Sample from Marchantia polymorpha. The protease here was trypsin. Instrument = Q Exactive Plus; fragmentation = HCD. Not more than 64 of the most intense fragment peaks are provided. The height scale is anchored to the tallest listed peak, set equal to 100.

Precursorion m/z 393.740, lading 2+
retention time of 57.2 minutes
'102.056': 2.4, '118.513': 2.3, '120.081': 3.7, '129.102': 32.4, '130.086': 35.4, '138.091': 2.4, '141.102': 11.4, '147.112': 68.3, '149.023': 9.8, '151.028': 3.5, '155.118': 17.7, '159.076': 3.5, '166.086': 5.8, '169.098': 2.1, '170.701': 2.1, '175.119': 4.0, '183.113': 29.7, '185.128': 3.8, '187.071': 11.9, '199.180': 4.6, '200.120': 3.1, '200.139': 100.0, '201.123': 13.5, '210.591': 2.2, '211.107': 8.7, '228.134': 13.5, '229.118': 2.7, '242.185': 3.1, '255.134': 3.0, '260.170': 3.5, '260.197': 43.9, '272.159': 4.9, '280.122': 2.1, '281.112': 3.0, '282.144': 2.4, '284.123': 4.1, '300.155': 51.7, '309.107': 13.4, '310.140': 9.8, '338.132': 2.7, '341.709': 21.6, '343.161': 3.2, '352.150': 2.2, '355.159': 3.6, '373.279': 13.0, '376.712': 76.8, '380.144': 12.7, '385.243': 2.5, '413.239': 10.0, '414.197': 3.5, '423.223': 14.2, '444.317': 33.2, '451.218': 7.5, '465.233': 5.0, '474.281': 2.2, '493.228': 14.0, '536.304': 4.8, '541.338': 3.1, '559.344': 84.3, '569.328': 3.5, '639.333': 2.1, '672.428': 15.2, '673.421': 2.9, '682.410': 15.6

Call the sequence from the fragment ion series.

Precursor: m/z 393.740; charge: 2+; neutral mass: 785.465 Da.

In the y series, reading runs from the C-terminus and begins at water plus a proton (19.018):
y1 147.112: +128.094 = K
y2 260.197: +113.085 = L/I
y3 373.279: +113.082 = L/I
y4 444.317: +71.038 = A
y5 559.344: +115.027 = D
y6 672.428: +113.084 = L/I
From the last y ion to the whole peptide (MH+): 114.04 = N

The b series is read from the N-terminus and starts from a proton (1.007):
b2 228.134: +227.127 = a mass that would fit A + R, or L/I + N, or Q + V
b3 343.161: +115.027 = D
b4 414.197: +71.036 = A
Going from the last b ion to the whole peptide (MH+ minus water): 354.27 = residues not identified by this step

Matched to NLDALIK, 785.465 Da calc. Note that the steps do not separate L from I.

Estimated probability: 0.99
Peak labels: 147.112 y(1)+ +K; 260.197 y(2)+ +I; 373.279 y(3)+ +L; 444.317 y(4)+ +A; 559.344 y(5)+ +D; 672.428 y(6)+ +L; 228.134 b(2)+ +NL; 343.161 b(3)+ +D; 414.197 b(4)+ +A; 129.102 y(1)-H2O+; 130.086 y(1)-NH3+; 242.185 y(2)-H2O+; 541.338 y(5)-H2O+; 211.107 b(2)-NH3+; 200.139 a(2)+; 159.076 DA-CO internal; 185.128 AL internal; 187.071 DA internal; 201.123 LD-CO internal; 229.118 LD internal; 300.155 LDA internal; 413.239 LDAL internal